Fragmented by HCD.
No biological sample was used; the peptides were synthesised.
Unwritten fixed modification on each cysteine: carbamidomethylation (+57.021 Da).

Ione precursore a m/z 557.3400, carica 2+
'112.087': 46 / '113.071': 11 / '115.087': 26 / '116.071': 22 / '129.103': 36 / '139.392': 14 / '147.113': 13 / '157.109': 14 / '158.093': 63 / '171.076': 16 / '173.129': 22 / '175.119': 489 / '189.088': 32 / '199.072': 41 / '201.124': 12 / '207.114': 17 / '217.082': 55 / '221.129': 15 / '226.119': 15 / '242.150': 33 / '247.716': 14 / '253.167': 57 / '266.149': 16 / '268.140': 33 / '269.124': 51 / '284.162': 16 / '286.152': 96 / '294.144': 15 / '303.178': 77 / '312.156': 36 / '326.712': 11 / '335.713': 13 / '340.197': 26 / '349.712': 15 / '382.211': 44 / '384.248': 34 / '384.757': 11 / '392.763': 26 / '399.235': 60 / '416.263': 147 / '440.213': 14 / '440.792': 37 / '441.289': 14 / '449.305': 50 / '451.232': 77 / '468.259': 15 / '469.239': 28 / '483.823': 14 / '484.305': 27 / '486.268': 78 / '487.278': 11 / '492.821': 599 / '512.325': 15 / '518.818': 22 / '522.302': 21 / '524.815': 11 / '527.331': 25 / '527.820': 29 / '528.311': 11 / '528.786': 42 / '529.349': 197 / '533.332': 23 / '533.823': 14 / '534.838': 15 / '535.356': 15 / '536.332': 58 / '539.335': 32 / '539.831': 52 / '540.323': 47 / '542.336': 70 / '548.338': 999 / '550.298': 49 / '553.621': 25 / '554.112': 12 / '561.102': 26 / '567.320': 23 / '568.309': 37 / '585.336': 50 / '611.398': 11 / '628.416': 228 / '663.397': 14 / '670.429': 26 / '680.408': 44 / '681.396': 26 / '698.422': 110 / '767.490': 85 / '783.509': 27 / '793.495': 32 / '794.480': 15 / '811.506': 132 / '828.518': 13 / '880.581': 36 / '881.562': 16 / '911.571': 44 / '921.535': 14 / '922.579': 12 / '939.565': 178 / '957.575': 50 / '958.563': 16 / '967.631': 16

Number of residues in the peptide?
Residues: 9.

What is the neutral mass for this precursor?
The neutral mass is 1112.665 Da, from (m/z − 1.00728) × 2.

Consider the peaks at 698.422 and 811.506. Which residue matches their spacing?
The spacing of 113.084 matches leucine or isoleucine (L/I), whose residue mass is 113.084.

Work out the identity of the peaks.
175.119 is y1 | 303.178 is y2 | 416.263 is y3 | 529.349 is y4 | 628.416 is y5 | 392.763 is y6^2+ | 449.305 is y7^2+ | 492.821 is y8^2+ | 217.082 is b2 | 486.268 is b4 | 585.336 is b5 | 698.422 is b6 | 349.712 is b6^2+ | 811.506 is b7 | 939.565 is b8 | 157.109 is y1-18 | 158.093 is y1-17 | 286.152 is y2-17 | 399.235 is y3-17 | 512.325 is y4-17 | 767.490 is y6-17 | 384.248 is y6-17^2+ | 880.581 is y7-17 | 440.792 is y7-17^2+ | 484.305 is y8-17^2+ | 199.072 is b2-18 | 312.156 is b3-18 | 468.259 is b4-18 | 469.239 is b4-17 | 568.309 is b5-17 | 680.408 is b6-18 | 681.396 is b6-17 | 793.495 is b7-18 | 794.480 is b7-17 | 189.088 is a2 | 670.429 is a6 | 783.509 is a7 | 911.571 is a8 | 548.338 is precursor-18^2+ | 173.129 is SL-28 internal | 201.124 is SL internal | 242.150 is LQ internal | 112.087 is immonium R-17

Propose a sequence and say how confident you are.
ESLRVILQR
P(correct): 99%

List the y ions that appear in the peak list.
y1, y2, y3, y4, y5, y6, y7 and y8.